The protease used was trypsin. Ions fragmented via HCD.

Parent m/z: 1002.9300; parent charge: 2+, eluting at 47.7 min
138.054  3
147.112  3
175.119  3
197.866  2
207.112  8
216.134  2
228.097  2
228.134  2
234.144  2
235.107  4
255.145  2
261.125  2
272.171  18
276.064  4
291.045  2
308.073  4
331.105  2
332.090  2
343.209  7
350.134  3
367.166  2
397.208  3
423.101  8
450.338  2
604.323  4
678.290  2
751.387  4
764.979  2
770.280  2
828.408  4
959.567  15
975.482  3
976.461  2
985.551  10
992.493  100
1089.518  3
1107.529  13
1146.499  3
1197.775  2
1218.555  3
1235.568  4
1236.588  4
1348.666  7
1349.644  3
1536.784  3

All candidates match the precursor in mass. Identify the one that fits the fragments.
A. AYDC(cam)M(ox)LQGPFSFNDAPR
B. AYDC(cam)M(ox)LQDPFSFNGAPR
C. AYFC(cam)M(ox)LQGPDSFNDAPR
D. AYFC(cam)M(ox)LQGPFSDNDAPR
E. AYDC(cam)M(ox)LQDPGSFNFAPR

The answer is E. Matched b and y fragment ions: 9 for A, 10 for B, 4 for C, 4 for D and 12 for E.

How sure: 99%
Marked peaks:
m/z 175.119: y1
m/z 272.171: y2
m/z 343.209: y3
m/z 604.323: y5
m/z 751.387: y6
m/z 992.493: y9
m/z 1107.529: y10
m/z 1235.568: y11
m/z 1348.666: y12
m/z 235.107: b2
m/z 350.134: b3
m/z 770.280: b6
m/z 255.145: y2-NH3
m/z 1089.518: y10-H2O
m/z 1218.555: y11-NH3
m/z 207.112: a2
m/z 261.125: internal M(ox)L
m/z 276.064: internal DC(cam)
m/z 308.073: internal C(cam)M(ox)
m/z 423.101: internal DC(cam)M(ox)